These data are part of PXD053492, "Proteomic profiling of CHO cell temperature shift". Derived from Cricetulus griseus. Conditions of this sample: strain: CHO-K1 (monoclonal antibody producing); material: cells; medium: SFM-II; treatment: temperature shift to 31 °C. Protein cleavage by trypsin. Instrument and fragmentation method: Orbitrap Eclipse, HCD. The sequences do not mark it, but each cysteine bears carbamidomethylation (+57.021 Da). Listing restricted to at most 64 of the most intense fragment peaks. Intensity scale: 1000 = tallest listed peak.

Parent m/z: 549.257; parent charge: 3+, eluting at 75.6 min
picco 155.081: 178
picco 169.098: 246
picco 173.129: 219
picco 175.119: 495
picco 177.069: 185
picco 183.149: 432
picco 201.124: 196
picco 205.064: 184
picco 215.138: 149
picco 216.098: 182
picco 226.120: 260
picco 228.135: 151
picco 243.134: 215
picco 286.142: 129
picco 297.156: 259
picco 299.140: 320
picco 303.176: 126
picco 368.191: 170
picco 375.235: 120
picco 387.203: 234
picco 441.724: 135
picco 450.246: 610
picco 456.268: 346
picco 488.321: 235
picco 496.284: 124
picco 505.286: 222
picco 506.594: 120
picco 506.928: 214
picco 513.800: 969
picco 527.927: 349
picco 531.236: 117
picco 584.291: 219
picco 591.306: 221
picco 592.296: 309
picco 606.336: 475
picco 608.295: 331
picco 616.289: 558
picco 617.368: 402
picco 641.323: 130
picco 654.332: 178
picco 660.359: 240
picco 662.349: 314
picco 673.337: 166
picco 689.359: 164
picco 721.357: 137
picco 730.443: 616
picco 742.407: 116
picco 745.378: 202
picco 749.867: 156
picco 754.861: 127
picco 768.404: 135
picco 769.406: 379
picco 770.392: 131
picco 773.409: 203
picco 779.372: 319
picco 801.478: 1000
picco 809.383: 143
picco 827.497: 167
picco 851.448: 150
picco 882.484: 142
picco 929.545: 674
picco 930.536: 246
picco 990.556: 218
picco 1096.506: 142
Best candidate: M(+15.99)GPIGLDHM(+15.99)ASSIER (prob. 0.75); alternatively M(+15.99)GPLGLDHM(+15.99)ASSIER (prob. 0.15)
Fragment matches (first sequence):
- 175.119: y1
- 591.306: y5
- 662.349: y6
- 809.383: y7
- 531.236: y9++
- 616.289: y11++
- 721.357: y13++
- 749.867: y14++
- 205.064: b2
- 745.378: y7-CH4SO
- 584.291: y11-CH4SO++
- 689.359: y13-CH4SO++
- 177.069: a2
- 527.927: precursor-CH4SO+++
Looks chimeric with: APQALEILSR [z=2] - b2 169.098, b3 297.156, b4 368.191, y3 375.235, y4 488.321, y6 730.443, y7 801.478, y8 929.545